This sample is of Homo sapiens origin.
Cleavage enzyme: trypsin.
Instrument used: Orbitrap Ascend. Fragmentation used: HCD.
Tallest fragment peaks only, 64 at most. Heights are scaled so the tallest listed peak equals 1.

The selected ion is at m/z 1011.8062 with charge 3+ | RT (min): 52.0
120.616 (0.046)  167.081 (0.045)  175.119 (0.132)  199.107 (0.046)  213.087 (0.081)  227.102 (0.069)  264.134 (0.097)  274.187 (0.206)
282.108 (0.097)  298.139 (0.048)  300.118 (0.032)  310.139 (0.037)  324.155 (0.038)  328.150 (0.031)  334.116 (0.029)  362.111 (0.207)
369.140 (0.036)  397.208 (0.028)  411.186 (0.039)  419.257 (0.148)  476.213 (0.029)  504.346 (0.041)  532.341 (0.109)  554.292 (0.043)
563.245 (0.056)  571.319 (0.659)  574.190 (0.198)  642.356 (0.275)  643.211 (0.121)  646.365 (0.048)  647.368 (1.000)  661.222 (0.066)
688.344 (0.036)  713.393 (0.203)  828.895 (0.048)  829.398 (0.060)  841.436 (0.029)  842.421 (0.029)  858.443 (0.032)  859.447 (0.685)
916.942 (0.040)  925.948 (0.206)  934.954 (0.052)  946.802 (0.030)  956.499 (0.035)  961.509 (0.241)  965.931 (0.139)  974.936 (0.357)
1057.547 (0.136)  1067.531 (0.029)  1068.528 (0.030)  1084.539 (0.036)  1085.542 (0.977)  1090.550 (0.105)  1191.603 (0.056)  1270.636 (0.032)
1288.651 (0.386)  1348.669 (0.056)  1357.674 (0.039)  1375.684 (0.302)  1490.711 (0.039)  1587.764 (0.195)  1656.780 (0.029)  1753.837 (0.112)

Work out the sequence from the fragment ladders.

The 3+ precursor at m/z 1011.8062 corresponds to a neutral mass of 3032.397 Da.

y ladder, starting at 19.018 for water plus a proton, read from the C-terminus:
y1 175.119: +156.101 = R
y2 274.187: +99.068 = V
y ion 571.319: +297.132 = a gap, not read here
y ion 642.356: +71.037 = A
y ion 713.393: +71.037 = A
y ion 961.509: +248.116 = maybe F + T; order not shown
y ion 1090.550: +129.041 = E
y ion 1191.603: +101.053 = T
y ion 1288.651: +97.048 = P
y ion 1375.684: +87.033 = S
y ion 1490.711: +115.027 = D
y ion 1587.764: +97.053 = P
What remains between the final y ion and the whole peptide (MH+)? 1445.64 = a gap, not read here

b ions read from the N-terminal end; the starting point is a proton (1.007):
b1 419.257: +418.250 = N with the terminal +304.21
b2 532.341: +113.084 = L/I
b3 647.368: +115.027 = D
b5 859.447: +212.079 = maybe D + P; order not shown
b6 956.499: +97.052 = P
b7 1085.542: +129.043 = E

Given the precursor mass, the b ion at 1085.542 and the y ion at 1587.764 break bonds that are 361.11 apart: a gap, not read here

Combined: (tmtpro)-NLD[212.079 Da]PE[361.11 Da]PDSPTE[248.116 Da]AA[297.132 Da]VR. These steps give only the mass of each gap. L = Leu or Ile.

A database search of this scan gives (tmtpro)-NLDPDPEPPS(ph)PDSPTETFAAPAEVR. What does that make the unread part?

Gap 212.079 -> PD (212.080)
Gap 361.11 -> PPS(ph) (361.104)
Gap 248.116 -> TF (248.116)
Gap 297.132 -> PAE (297.132)
Total: 3032.398 Da calculated, 3032.397 Da from the precursor.

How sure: secure
Identified fragments: {"y1": 175.12, "internal PT": 199.11, "internal DP": 213.09, "internal PE": 227.10, "y2": 274.19, "internal PDS-H2O": 282.11, "internal PAE": 298.14, "internal PDS": 300.12, "internal PDP": 310.14, "internal PEP": 324.16, "internal PTE": 328.15, "internal PPS(ph)": 362.11, "internal PAEV": 397.21, "b1": 419.26, "a2": 504.35, "b2": 532.34, "y5-NH3": 554.29, "y5": 571.32, "internal PPS(ph)PD": 574.19, "y6": 642.36, "b3": 647.37, "internal PPS(ph)PDS": 661.22, "y13++": 688.34, "y7": 713.39, "y16-H3PO4++": 828.90, "y16-H3PO4++ isotope": 829.40, "b5-H2O": 841.44, "b5-NH3": 842.42, "b5": 859.45, "y18-H3PO4++": 925.95, "b6": 956.50, "y9": 961.51, "y18-H2O++": 965.93, "y18++": 974.94, "a7": 1057.55, "b7-H2O": 1067.53, "b7-H2O isotope": 1068.53, "b7": 1085.54, "y10": 1090.55, "y11": 1191.60, "y12-H2O": 1270.64, "y12": 1288.65, "b10-H3PO4": 1348.67, "y13-H2O": 1357.67, "y13": 1375.68, "y14": 1490.71, "y15": 1587.76, "y16-H3PO4": 1656.78, "y17-H3PO4": 1753.84}